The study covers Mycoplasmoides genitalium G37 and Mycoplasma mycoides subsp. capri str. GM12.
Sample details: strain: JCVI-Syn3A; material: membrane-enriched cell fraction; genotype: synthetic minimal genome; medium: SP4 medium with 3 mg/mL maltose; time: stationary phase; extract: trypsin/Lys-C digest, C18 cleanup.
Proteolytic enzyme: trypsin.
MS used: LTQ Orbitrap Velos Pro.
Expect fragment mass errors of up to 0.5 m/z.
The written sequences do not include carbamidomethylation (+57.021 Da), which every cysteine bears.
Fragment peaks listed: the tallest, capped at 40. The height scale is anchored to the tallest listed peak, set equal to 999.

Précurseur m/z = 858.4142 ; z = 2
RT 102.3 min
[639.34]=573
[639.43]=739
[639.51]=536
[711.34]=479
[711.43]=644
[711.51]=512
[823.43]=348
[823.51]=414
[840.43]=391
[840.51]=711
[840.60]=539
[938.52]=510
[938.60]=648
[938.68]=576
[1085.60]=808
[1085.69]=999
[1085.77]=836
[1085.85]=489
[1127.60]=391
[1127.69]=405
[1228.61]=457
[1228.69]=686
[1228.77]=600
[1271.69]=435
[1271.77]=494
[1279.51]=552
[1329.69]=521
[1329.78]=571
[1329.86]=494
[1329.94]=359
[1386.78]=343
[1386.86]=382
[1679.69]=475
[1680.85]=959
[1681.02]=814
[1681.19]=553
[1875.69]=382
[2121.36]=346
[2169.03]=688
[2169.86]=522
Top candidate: WSLTTDEMISYLEK
Chance of being right: 0.80
Fragment matches: 639.43 y5+; 1127.69 y9+; 1228.69 y10+; 1329.78 y11+